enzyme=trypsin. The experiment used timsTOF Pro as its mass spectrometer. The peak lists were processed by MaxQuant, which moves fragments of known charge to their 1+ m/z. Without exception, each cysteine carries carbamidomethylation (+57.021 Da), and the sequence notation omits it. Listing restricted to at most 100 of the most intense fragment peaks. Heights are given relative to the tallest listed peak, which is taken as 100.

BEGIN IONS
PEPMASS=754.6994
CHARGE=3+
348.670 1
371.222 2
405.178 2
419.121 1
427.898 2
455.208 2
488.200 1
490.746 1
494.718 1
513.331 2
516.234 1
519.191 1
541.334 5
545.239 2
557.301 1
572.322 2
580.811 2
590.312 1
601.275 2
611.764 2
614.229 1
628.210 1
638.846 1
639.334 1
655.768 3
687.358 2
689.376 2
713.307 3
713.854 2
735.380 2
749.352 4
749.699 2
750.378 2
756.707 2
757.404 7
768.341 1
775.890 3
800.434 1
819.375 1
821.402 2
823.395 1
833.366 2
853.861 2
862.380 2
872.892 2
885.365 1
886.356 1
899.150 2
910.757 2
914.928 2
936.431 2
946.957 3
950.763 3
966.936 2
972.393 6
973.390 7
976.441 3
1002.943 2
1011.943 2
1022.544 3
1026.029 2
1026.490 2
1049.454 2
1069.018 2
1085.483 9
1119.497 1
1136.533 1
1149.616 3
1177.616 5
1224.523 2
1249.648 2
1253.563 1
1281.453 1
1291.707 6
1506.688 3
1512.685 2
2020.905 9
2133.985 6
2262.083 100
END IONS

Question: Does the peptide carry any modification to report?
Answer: None to report.

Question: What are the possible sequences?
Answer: KLEGISEPVSHISGDVCCFK
Certainty: confident, 99%

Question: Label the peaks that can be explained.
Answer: 371.222 = b3 | 541.334 = b5 | 580.811 = b11-NH3 2+ | 611.764 = y10 2+ | 689.376 = b13 2+ | 713.307 = y5 | 757.404 = b7 | 885.365 = y7 | 972.393 = y8 | 976.441 = b18-NH3 2+ | 1022.544 = b10-H2O | 1085.483 = y9 | 1149.616 = a11 | 1177.616 = b11 | 2020.905 = y18 | 2133.985 = y19 | 2262.083 = prec

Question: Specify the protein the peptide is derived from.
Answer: Cation channel sperm-associated auxiliary subunit delta (Catsperd, E9Q9F6), residues 126 to 145.

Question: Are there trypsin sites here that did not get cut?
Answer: 1 (after K1).

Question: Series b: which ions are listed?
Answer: b3, b5, b7, b11 and b13.

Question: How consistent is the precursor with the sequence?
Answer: A theoretical m/z of 754.7013 puts the error at -2.5 ppm.